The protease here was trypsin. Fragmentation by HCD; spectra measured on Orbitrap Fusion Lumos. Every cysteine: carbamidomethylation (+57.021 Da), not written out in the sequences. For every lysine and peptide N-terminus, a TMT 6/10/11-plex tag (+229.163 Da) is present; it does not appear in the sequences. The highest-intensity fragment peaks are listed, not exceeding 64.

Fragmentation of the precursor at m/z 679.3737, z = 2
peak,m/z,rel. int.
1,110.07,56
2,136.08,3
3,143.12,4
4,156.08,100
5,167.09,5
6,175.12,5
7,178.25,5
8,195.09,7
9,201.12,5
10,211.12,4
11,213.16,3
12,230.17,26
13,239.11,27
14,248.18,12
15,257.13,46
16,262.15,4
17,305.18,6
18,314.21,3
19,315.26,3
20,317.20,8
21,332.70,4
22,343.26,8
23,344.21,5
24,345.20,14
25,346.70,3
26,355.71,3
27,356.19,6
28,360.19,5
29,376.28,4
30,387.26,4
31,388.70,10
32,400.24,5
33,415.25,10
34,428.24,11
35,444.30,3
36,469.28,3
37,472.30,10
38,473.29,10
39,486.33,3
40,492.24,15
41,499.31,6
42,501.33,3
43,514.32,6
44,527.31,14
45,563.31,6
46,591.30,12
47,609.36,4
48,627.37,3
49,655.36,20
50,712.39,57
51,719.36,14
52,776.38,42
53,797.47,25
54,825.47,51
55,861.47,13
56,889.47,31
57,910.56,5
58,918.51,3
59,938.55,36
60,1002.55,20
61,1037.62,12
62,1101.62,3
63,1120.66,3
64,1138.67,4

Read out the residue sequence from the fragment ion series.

The precursor, m/z 679.3737 with charge state 2+, has neutral mass 1356.733 Da.

Reading from the C-terminal end, the y series starts at water plus a proton (19.018):
y1 156.08: +137.06 = H
y2 257.13: +101.05 = T
y3 356.19: +99.06 = V
y4 469.28: +113.09 = L/I
Last y ion to whole peptide (MH+): 888.46 = unidentified residues

Series: b; read from: N-terminus; start: a proton (1.007):
b1 345.20: +344.19 = D with the terminal +229.16
b2 492.24: +147.04 = M(+15.99)
b3 591.30: +99.06 = V
b4 719.36: +128.06 = Q
b5 776.38: +57.02 = G
b6 889.47: +113.09 = L/I
b7 1002.55: +113.08 = L/I
b8 1101.62: +99.07 = V
Going from the last b ion to the whole peptide (MH+ minus water): 238.11 = a gap that may be H + T (this step gives no order)

Match = DM(ox)VQGILVTH, mass (calc.) = 1356.727 Da. The steps do not tell L from I, so the letters chosen there are not shown by the ladders.

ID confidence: 99%
Fragment annotation: y1 156.08; b5-CH4SO 712.39; imm. H 110.07; b6-CH4SO 825.47; y2 257.13; b5 776.38; b7-CH4SO 938.55; b6 889.47; y2-H2O 239.11; intact tag 230.17; b7 1002.55; b4-CH4SO 655.36; b2 492.24; b4 719.36; b3-CH4SO 527.31; b1 345.20; a6 861.47; b8-CH4SO 1037.62; b3 591.30; b2-CH4SO 428.24; a1 317.20; a3 563.31; y3 356.19; int(VT) 201.12; b9-CH4SO 1138.67; y4 469.28; int(LV) 213.16; int(LVT) 314.21; b8 1101.62